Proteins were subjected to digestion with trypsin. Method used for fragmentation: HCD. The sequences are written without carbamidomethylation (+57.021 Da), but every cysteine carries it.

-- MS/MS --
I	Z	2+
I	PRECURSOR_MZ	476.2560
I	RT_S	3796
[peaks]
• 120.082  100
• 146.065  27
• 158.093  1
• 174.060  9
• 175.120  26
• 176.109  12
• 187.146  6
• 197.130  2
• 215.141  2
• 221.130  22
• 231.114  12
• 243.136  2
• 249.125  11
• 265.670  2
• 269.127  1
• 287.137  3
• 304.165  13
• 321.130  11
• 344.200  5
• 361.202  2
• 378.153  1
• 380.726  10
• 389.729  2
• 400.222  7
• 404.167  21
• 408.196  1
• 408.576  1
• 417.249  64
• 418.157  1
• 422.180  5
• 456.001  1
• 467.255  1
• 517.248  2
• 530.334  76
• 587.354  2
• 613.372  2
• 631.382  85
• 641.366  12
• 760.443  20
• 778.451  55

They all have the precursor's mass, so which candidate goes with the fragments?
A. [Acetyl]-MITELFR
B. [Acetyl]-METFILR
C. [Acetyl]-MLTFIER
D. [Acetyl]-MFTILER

D fits best. The matched b and y ions number 5 for A, 4 for B, 7 for C and 11 for D.

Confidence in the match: very high
Fragment assignments: 120.082 [imm(F)]; 146.065 [a1]; 158.093 [y1-NH3]; 174.060 [b1]; 175.120 [y1]; 187.146 [internal-TI-CO]; 197.130 [internal-TI-H2O]; 215.141 [internal-TI]; 221.130 [internal-FT-CO]; 231.114 [internal-FT-H2O]; 243.136 [internal-LE]; 249.125 [internal-FT]; 265.670 [y4(2+)]; 287.137 [y2-NH3]; 304.165 [y2]; 321.130 [b2]; 380.726 [y6-H2O(2+)]; 389.729 [y6(2+)]; 400.222 [y3-NH3]; 404.167 [b3-H2O]; 417.249 [y3]; 422.180 [b3]; 467.255 [prec-H2O(2+)]; 517.248 [b4-H2O]; 530.334 [y4]; 613.372 [y5-H2O]; 631.382 [y5]; 760.443 [y6-H2O]; 778.451 [y6]